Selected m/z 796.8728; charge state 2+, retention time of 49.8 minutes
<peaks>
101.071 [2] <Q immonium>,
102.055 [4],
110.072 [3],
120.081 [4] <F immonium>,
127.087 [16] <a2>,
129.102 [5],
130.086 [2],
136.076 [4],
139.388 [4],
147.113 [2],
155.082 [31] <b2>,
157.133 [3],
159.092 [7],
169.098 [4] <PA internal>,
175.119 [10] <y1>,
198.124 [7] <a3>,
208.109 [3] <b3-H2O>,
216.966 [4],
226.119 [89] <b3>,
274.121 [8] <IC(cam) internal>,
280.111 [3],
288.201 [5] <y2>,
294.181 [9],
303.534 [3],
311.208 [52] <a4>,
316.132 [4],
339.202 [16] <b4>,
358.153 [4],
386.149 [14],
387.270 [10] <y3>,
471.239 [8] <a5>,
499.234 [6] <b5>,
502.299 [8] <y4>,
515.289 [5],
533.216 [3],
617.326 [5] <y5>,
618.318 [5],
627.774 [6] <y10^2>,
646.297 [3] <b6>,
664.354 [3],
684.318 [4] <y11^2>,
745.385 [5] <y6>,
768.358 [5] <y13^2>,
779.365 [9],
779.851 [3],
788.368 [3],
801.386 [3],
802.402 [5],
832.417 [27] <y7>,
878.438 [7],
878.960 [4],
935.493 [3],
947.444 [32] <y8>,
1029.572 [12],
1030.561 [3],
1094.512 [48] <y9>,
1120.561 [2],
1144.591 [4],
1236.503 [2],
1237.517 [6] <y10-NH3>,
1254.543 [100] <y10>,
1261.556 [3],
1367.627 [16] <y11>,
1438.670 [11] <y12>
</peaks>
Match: GPAIC(cam)FDSQDDVLR, 99%
Modified residues: carbamidomethylation on C5; Elemental formula: C67H105N19O24S; Calculated mass: 1591.7301 Da; Mass error: +0.6 ppm; Intensity explained: 78%; Bond coverage: 13 of 13; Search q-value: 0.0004; Neutral mass: 1591.731 Da; Order not shown by the fragments: none

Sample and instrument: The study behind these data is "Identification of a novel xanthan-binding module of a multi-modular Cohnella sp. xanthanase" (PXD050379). Derived from Cohnella sp. The sample: strain: 56 VKM B-36720; genome: JAZDQE000000000; material: culture supernatant (secretome); extract: in-gel tryptic digest. Protein digestion was performed with trypsin. Fragment spectra were generated by HCD and measured on Q Exactive HF.